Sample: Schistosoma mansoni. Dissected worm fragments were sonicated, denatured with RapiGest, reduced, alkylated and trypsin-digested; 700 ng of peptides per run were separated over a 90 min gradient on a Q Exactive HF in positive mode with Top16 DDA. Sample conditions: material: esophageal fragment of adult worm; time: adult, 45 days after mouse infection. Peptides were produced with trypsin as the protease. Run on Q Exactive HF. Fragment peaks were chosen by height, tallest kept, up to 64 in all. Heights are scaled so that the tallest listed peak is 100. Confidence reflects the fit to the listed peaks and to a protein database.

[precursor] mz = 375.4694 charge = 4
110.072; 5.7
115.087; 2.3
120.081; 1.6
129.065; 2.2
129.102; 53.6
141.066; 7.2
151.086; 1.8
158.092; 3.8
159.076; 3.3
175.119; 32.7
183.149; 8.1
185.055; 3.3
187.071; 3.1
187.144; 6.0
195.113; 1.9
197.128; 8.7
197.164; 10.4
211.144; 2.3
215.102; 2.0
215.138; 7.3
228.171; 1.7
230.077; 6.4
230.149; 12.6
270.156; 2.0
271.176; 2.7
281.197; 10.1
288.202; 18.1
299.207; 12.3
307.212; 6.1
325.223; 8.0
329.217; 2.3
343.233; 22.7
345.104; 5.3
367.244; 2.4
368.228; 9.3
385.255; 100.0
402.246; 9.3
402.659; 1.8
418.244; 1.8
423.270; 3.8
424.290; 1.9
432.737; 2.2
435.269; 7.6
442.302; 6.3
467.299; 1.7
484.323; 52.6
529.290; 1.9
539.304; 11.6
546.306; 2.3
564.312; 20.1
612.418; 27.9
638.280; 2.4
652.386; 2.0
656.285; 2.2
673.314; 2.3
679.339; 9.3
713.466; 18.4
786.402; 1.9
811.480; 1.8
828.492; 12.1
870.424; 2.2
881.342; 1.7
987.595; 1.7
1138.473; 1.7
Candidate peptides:
#1 KTLVDNDTKVPLR, confident
Modifications: none; Theoretical neutral mass: 1497.8515 Da; Matched intensity: 65%; Bonds covered: 10 of 12; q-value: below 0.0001; Source protein: NADH-cytochrome b5 reductase (G4LXR9); Location: 37-49; Organism: Schistosoma mansoni; Measured neutral mass: 1497.848 Da; Order not fixed by the main ion series: K1-T2, D5-N6
Peak annotations:
ion	m/z
y3	385.255
y4	484.323
y1	175.119
y5	612.418
b3	343.233
y6	713.466
y2	288.202
b2	230.149
y7	828.492
y3-NH3	368.228
int. VP	197.128
int. PL-CO	183.149
b3-H2O	325.223
int. TL	215.138
int. DN	230.077
b4	442.302
int. TL-CO	187.144
int. DND	345.104
y1-NH3	158.092
y2-NH3	271.176
y3-H2O	367.244
int. PL	211.144
int. TKV	329.217
b8-NH3	870.424
int. VD	215.102
y9²⁺	529.290
b4-H2O	424.290
b7	786.402
int. KV	228.171
y4-NH3	467.299